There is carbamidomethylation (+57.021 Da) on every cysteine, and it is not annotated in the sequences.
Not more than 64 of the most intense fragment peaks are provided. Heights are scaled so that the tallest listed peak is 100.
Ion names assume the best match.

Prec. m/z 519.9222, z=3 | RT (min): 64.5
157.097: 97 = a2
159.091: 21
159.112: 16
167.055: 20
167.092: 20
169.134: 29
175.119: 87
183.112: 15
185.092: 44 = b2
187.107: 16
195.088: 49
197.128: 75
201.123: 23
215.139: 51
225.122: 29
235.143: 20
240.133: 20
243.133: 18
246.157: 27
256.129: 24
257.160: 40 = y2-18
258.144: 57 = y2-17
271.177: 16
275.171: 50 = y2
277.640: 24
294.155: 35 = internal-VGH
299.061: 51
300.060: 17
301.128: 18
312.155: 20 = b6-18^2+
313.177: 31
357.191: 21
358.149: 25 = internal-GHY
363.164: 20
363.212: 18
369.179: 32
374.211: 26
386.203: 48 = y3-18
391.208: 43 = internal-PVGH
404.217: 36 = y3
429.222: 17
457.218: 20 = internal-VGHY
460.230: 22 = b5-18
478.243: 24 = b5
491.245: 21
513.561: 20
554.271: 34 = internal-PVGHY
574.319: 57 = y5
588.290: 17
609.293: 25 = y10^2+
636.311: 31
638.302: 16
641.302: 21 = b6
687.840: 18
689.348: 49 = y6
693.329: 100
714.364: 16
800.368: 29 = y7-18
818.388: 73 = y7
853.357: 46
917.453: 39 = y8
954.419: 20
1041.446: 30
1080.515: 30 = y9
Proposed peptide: SPVGHYVEDGIEQK
Chance of being right: 99%
Alternative assignments: n/a
Bonds covered: 9 of 13
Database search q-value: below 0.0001
Protein's organism: Ruegeria pomeroyi
Residues whose order the peaks leave open: S1-P2, V3-G4, G10-I11, Q13-K14
Likely co-fragmented peptide: EISSVSTCGDFQAR [z=3] - 175.119 y1, 243.133 b2, 246.157 y2, 636.311 y5, 693.329 y6, 853.357 y7, 1041.446 y9

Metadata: Species in the dataset: Alteromonas macleodii and Ruegeria pomeroyi DSS-3. Digestion enzyme: trypsin. Measurements were performed with Orbitrap Fusion as the instrument.